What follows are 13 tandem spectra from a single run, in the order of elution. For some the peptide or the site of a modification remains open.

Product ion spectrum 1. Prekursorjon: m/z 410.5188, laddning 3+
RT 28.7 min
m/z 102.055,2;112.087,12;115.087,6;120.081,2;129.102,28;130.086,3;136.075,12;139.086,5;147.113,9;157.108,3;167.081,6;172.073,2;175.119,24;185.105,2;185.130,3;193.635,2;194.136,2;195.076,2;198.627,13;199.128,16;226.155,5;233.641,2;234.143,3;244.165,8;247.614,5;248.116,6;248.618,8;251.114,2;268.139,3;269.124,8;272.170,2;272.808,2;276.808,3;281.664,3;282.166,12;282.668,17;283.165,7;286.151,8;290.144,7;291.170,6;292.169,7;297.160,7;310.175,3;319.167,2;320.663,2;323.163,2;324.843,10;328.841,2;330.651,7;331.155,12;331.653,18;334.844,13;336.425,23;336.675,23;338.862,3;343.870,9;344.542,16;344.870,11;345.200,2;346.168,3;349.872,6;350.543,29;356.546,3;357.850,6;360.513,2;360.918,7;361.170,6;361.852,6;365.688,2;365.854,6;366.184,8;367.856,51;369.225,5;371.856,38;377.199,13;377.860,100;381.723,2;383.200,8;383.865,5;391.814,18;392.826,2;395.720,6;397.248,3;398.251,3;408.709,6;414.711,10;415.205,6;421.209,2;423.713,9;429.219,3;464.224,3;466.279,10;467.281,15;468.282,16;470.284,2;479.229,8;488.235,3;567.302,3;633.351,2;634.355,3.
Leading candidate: ERPS(ph)SFRDR - 25% or T(ph)DPAPMAPPPR - 10%
Fragment matches, taking the likeliest candidate: 102.055: a(1), 112.087: immonium R-NH3, 120.081: immonium F, 157.108: y(1)-H2O, 175.119: y(1), 268.139: b(2)-H2O, 269.124: b(2)-NH3, 286.151: b(2), 290.144: y(2), 297.160: y(4)++, 366.184: b(3)-NH3, 377.860: parent-H3PO4+++, 383.200: b(3), 423.713: y(7)-H3PO4++, 429.219: y(3)-NH3, 479.229: b(8)-H3PO4++

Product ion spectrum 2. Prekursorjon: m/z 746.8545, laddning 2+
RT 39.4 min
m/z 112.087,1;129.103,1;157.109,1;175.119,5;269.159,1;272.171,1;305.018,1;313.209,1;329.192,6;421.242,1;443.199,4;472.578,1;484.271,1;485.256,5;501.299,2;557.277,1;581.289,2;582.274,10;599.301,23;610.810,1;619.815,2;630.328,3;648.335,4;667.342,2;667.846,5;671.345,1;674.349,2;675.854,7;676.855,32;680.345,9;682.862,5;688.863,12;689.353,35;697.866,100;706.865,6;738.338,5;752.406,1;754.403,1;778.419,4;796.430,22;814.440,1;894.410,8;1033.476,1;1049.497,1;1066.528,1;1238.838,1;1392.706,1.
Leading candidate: RRGNDPLTSS(ph)PGR - 75% or RRGNDPLTS(ph)SPGR - 20% or RRGNDPLT(ph)SSPGR - 5%
From protein: DNA replication licensing factor MCM2 (MCM2, P49736)
Taxon: Homo sapiens
Fragment matches, taking the likeliest candidate: 112.087: immonium R-NH3, 157.109: y(1)-H2O, 175.119: y(1), 313.209: b(2), 329.192: y(3), 443.199: internal RGND, 484.271: b(4), 581.289: b(5)-H2O, 582.274: b(5)-NH3, 599.301: b(5), 610.810: b(12)-H3PO4++, 619.815: y(12)-H3PO4++, 697.866: parent-H3PO4++, 738.338: parent-NH3++, 796.430: y(8)-H3PO4, 894.410: y(8), 1066.528: b(10)-H3PO4

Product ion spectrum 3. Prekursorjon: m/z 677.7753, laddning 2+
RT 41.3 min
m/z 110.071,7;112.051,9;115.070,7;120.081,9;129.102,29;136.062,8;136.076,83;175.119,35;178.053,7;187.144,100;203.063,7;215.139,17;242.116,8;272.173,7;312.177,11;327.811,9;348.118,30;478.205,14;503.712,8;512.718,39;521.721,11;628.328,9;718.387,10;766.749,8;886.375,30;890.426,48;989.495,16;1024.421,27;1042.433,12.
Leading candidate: TISS(ph)PTSC(cam)EHR - 70%
Fragment matches: 110.071: immonium H, 175.119: y(1), 187.144: a(2), 215.139: b(2), 312.177: y(2), 478.205: y(8)-H3PO4++, 521.721: y(9)-H3PO4++, 886.375: y(7), 1042.433: y(9)-H3PO4

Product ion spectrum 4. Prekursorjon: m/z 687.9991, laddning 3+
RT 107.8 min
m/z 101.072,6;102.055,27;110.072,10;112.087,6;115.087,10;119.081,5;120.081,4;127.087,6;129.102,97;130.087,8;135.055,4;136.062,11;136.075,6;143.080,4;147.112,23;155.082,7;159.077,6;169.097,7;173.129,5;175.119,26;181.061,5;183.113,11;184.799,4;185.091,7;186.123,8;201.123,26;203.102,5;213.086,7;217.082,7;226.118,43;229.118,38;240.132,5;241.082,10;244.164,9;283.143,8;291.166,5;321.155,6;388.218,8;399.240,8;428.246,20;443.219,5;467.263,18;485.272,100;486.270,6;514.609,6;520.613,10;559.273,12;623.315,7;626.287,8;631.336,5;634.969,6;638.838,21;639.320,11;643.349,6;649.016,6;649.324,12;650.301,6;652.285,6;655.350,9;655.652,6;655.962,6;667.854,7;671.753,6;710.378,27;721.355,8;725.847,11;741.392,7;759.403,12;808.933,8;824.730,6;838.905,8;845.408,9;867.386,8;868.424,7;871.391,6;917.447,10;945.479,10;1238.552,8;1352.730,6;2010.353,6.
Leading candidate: LDTGPQSLSGKST(ph)PQPPSGK - 50% or LDTGPQSLSGKS(ph)TPQPPSGK - 20% or LDTGPQSLS(ph)GKSTPQPPSGK - 10% or LDTGPQS(ph)LSGKSTPQPPSGK - 10%
From protein: General transcription factor IIF subunit 1 (GTF2F1, P35269)
Taxon: Homo sapiens
Fragment matches, taking the likeliest candidate: 101.072: immonium Q, 129.102: y(1)-H2O, 130.087: y(1)-NH3, 147.112: y(1), 186.123: y(2)-H2O, 201.123: a(2), 229.118: b(2), 291.166: y(3), 388.218: y(4), 467.263: y(5)-H2O, 485.272: y(5), 650.301: y(19)+++, 710.378: y(7), 725.847: y(14)++, 917.447: y(18)++, 1352.730: y(14)-H3PO4

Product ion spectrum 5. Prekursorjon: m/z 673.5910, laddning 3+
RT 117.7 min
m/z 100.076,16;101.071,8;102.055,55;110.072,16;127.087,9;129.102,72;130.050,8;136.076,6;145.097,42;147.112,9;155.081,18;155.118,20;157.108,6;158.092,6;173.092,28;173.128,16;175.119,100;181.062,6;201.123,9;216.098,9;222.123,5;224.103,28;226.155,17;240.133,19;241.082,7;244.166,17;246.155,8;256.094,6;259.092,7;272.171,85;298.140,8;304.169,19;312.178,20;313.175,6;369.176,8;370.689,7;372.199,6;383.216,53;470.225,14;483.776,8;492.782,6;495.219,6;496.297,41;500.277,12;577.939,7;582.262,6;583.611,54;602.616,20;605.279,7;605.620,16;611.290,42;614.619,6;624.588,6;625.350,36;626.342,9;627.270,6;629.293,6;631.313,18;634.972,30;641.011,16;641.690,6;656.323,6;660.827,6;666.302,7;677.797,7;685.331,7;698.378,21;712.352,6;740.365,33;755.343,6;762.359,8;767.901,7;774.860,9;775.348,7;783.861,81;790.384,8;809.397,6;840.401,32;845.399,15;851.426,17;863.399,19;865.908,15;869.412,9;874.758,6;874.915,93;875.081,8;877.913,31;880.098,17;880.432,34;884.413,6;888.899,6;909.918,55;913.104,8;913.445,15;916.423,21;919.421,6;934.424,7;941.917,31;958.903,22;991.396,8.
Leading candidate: none found

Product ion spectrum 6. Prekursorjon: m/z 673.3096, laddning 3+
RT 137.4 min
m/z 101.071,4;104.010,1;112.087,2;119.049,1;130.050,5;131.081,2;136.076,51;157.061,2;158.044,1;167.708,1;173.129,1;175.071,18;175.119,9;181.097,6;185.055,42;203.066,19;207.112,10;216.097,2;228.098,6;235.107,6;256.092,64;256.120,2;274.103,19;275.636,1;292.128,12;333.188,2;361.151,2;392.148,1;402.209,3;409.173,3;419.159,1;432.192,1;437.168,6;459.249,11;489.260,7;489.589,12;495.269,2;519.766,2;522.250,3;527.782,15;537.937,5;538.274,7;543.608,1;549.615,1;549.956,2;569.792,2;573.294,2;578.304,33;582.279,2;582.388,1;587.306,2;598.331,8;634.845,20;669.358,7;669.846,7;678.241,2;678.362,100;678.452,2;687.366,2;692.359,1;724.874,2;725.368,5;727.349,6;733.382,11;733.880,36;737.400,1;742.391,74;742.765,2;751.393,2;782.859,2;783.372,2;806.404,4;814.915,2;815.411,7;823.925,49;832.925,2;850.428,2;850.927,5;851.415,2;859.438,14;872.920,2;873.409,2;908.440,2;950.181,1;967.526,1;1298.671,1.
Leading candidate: DSAYQSITHYRPVS(ph)ASR - 90% or DSAYQSITHYRPVSAS(ph)R - 5%
Mods: phosphorylation on S14
Molecular formula: C83H129N26O31P
Error: +0.7 ppm
From protein: Emerin (EMD, P50402)
Taxon: Homo sapiens
Fragment matches, taking the likeliest candidate: 101.071: immonium Q, 112.087: immonium R-NH3, 136.076: immonium Y, 175.071: a(2), 175.119: y(1), 185.055: b(2)-H2O, 203.066: b(2), 207.112: internal AY-CO, 216.097: internal QS, 235.107: internal AY, 256.092: b(3)-H2O, 274.103: b(3), 292.128: internal YQ, 333.188: y(3), 402.209: y(4)-H3PO4, 409.173: a(4), 419.159: b(4)-H2O, 437.168: b(4), 459.249: y(8)-H3PO4++, 527.782: y(9)-H3PO4++, 578.304: y(10)-H3PO4++, 582.279: y(14)+++, 598.331: y(6)-H3PO4, 634.845: y(11)-H3PO4++, 678.362: y(12)-H3PO4++, 727.349: y(12)++, 742.391: y(13)-H3PO4++, 782.859: y(13)-NH3++, 823.925: y(14)-H3PO4++, 859.438: y(15)-H3PO4++, 872.920: y(14)++, 873.409: b(16)-H3PO4++, 908.440: y(15)++

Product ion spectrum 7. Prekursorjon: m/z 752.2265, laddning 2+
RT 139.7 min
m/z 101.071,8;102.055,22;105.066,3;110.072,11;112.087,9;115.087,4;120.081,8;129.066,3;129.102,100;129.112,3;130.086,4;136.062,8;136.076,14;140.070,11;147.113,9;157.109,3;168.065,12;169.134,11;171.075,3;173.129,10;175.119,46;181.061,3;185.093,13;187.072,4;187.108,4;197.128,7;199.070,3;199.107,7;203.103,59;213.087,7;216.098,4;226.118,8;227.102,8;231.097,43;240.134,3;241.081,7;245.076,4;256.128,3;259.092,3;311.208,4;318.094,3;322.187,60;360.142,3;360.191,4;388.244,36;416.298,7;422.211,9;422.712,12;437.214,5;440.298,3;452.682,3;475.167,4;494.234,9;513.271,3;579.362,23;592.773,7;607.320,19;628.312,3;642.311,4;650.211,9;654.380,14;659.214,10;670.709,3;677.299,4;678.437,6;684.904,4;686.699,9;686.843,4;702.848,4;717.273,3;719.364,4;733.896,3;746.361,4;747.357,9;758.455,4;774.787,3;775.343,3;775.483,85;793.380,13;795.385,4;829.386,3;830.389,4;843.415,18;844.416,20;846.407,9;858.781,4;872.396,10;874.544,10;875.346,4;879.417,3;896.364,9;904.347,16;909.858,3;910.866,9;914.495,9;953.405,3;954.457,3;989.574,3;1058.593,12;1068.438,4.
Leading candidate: no confident match

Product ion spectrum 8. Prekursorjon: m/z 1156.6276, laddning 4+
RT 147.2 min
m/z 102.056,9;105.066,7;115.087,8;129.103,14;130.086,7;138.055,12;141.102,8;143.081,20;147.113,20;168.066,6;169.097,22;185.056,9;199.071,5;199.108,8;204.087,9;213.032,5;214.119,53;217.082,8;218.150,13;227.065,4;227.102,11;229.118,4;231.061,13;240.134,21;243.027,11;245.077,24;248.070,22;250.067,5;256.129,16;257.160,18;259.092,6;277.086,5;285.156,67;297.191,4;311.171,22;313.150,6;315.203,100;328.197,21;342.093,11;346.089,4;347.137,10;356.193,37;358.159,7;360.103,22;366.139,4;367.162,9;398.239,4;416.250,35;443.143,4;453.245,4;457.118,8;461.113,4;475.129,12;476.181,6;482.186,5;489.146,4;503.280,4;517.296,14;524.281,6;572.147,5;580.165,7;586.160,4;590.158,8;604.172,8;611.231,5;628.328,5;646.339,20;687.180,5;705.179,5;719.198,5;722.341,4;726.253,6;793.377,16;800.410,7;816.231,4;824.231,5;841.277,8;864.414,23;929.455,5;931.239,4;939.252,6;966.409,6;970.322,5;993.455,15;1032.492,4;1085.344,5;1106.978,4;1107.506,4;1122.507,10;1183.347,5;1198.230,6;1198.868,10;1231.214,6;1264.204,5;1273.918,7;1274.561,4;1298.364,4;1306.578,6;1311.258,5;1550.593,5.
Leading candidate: not identified

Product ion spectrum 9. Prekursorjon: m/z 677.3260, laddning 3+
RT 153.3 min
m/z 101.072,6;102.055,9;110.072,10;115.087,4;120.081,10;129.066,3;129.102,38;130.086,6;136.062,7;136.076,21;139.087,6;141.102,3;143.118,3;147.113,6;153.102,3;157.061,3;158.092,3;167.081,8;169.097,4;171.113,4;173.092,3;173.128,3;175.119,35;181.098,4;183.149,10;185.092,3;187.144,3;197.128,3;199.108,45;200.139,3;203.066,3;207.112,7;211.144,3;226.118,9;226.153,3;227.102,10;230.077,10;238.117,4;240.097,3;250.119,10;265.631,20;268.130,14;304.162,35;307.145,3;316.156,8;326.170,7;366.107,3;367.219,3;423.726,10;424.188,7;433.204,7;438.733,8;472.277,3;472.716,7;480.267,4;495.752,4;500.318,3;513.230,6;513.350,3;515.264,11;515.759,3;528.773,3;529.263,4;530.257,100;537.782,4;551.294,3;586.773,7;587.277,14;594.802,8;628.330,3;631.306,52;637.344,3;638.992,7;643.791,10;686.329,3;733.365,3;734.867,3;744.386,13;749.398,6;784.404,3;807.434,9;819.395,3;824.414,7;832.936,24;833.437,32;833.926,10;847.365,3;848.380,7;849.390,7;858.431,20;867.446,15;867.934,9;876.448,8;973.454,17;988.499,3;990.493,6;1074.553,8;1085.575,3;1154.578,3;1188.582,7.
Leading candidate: KYVEEHGAGSSGVAGAPEER - 30%
Fragment matches: 102.055: immonium E, 110.072: immonium H, 136.076: immonium Y, 158.092: y(1)-NH3, 175.119: y(1), 226.118: internal GAP, 265.631: y(4)++, 304.162: y(2), 316.156: b(5)-H2O++, 433.204: y(3), 513.230: y(4)-NH3, 530.257: y(4), 631.306: b(5)-H2O

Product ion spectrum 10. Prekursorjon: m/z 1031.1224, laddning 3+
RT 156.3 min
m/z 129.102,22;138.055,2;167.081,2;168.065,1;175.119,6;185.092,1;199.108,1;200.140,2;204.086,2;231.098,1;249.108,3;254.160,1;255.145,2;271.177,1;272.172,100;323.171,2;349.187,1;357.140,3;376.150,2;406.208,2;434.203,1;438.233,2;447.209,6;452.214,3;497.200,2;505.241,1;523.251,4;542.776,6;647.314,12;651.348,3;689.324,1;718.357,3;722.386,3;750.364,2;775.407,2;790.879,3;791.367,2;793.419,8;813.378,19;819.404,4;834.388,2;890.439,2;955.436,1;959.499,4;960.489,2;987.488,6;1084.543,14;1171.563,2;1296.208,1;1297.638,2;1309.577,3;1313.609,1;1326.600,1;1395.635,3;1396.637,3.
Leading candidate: AAKPGPAEAPS(ph)PTAS(ph)PSGDASPPATAPYDPR - 60% or AAKPGPAEAPS(ph)PTASPSGDAS(ph)PPATAPYDPR - 20% or AAKPGPAEAPS(ph)PTASPS(ph)GDASPPATAPYDPR - 10%
From protein: Zinc finger CCCH domain-containing protein 4 (ZC3H4, Q9UPT8)
Taxon: Homo sapiens
Fragment matches, taking the likeliest candidate: 167.081: internal PS-H2O, 175.119: y(1), 185.092: internal PS, 199.108: internal PT, 200.140: internal AK, 254.160: y(2)-H2O, 255.145: y(2)-NH3, 271.177: b(3), 272.172: y(2), 323.171: internal PGPA, 357.140: internal PSGD, 376.150: internal PYD, 438.233: internal PPATA, 452.214: internal PGPAE, 523.251: internal PGPAEA, 542.776: y(10)++, 647.314: y(5), 718.357: y(6), 722.386: b(8), 775.407: b(9)-H2O, 790.879: y(16)-H2O++, 791.367: y(16)-NH3++, 793.419: b(9), 819.404: y(7), 834.388: y(17)-H3PO4++, 890.439: y(8), 959.499: b(11)-H3PO4, 987.488: y(9), 1084.543: y(10), 1171.563: y(11), 1309.577: b(14)-NH3, 1326.600: b(14), 1395.635: b(15)-H3PO4, 1396.637: y(14)-H2O

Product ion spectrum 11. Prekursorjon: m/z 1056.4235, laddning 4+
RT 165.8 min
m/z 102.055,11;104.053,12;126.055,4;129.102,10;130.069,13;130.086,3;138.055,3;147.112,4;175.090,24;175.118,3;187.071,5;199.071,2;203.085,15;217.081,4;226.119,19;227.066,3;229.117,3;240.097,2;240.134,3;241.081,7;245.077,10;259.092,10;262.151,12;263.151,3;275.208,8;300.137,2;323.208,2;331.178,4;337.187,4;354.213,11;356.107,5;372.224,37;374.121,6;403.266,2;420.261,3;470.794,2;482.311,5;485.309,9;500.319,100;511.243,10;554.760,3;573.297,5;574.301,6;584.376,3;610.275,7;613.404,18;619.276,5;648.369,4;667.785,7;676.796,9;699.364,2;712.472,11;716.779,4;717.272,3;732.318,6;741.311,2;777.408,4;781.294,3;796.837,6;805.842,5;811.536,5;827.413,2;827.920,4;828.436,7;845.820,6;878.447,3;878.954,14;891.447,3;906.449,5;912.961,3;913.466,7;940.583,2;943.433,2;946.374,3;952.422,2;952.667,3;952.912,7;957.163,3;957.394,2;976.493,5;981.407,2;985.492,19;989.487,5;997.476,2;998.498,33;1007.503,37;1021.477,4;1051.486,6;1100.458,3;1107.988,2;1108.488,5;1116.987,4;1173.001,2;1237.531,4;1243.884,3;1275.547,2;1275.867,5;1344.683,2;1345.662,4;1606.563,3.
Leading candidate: MAPPPKEVEEDS(ph)EDEEMSEDEEDDS(ph)SGEEVVIPQKK - 45% or MAPPPKEVEEDS(ph)EDEEMSEDEEDDSS(ph)GEEVVIPQKK - 35%
From protein: Nucleolin (NCL, P19338)
Taxon: Homo sapiens
Fragment matches, taking the likeliest candidate: 102.055: immonium E, 104.053: immonium M, 129.102: y(1)-H2O, 130.086: y(1)-NH3, 147.112: y(1), 175.090: a(2), 203.085: b(2), 275.208: y(2), 300.137: b(3), 323.208: internal PPK, 354.213: internal PQK, 356.107: internal EED-H2O, 374.121: internal EED, 403.266: y(3), 420.261: internal PPPK, 470.794: y(8)++, 482.311: y(4)-H2O, 500.319: y(4), 613.404: y(5), 648.369: internal PPPKEV, 699.364: y(13)-H3PO4++, 712.472: y(6), 811.536: y(7), 940.583: y(8), 943.433: y(17)-H3PO4++, 1100.458: y(19)++, 1116.987: y(20)-H3PO4++

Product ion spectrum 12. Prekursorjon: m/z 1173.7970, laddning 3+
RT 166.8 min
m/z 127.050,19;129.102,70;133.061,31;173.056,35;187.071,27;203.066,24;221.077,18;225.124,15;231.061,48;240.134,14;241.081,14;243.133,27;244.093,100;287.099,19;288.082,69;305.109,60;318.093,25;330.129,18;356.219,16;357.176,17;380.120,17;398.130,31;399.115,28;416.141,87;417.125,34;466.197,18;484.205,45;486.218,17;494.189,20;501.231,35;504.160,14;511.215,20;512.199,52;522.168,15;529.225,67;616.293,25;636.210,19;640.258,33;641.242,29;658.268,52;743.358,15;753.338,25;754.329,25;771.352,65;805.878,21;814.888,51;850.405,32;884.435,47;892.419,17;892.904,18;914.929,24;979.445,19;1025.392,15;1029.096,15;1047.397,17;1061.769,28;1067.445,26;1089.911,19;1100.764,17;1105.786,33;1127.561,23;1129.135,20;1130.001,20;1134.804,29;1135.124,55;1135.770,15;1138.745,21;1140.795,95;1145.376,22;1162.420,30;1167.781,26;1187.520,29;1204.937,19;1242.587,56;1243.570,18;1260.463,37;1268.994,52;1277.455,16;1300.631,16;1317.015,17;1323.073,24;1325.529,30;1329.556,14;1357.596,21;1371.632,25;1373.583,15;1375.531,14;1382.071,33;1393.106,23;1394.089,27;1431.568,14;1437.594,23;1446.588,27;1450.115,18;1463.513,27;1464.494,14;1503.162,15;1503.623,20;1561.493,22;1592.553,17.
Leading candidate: none found

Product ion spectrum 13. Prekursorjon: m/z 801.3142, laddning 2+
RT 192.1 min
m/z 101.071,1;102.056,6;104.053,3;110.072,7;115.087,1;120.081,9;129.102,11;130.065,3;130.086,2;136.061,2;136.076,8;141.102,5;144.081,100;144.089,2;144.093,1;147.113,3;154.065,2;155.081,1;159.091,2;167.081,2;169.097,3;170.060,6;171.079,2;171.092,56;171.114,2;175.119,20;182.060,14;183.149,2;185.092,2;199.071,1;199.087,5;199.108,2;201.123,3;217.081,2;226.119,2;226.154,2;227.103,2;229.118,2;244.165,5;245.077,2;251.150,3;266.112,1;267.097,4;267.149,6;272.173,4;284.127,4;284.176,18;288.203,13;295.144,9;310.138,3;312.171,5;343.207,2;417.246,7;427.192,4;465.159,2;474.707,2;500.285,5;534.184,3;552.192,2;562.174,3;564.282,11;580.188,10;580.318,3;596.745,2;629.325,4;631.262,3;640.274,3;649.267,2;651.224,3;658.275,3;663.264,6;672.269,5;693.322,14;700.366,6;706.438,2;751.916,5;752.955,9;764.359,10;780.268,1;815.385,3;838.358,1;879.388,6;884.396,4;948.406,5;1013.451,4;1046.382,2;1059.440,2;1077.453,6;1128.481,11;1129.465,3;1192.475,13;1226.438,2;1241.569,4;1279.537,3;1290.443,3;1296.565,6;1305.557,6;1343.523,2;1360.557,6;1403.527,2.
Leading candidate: unassigned

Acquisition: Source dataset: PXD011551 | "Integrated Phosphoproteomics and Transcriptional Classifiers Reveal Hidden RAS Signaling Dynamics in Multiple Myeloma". The sample derives from Homo sapiens. Sample conditions: health: multiple myeloma; strain: AMO-1; extract: phosphopeptide enrichment (Fe3+-IMAC). Protein digestion was performed with trypsin. Instrument: Q Exactive Plus (fragmentation by HCD).